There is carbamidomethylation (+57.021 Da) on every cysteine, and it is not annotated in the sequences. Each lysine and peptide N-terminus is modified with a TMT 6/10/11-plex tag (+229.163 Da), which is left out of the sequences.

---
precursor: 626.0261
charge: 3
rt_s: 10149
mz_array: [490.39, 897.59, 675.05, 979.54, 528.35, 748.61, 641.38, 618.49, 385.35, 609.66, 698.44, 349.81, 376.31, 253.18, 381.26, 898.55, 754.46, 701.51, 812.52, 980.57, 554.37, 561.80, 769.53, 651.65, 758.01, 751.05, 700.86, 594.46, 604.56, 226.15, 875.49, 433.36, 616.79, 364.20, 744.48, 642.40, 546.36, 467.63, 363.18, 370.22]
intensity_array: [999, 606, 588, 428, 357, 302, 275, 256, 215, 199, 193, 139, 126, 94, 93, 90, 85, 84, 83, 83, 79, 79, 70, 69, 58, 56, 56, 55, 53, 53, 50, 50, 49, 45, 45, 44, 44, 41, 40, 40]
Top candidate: QGILGAQPQLIFQPH, 0.99
Mods: only the fixed ones | Chemical formula: C84[13C]4H139N22[15N]O22 | Calculated mass: 1875.0570 Da | Error: -0.3 ppm | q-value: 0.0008 | Protein: Cell cycle and apoptosis regulator protein 2 (CCAR2, Q8N163) | Protein's organism: Homo sapiens | Termini: one end was not made by the enzyme | Stretches of unproven order: Q1-G5, P8-Q9, I11-F12, P14-H15
What each peak is: 490.39: y8(2+), 897.59: b7, 675.05: y12(2+) or b11(2+), 979.54: y8, 528.35: b3 or y4, 748.61: b12(2+), 641.38: y5, 618.49: y11(2+) or b10(2+), 385.35: b6(2+), 698.44: b5, 349.81: b5(2+), 253.18: y2, 381.26: y3, 898.55: b7 13C, 754.46: y6, 812.52: b13(2+), 980.57: y8 13C, 554.37: y9(2+), 561.80: b9(2+), 769.53: b6, 364.20: y3-NH3, 642.40: y5 13C, 363.18: y3-H2O

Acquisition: The sample originates from Homo sapiens. The proteins were cleaved with trypsin. How were the spectra acquired? On Orbitrap Fusion Lumos, using CID. Low-resolution MS/MS; allow 0.5 m/z on fragment masses.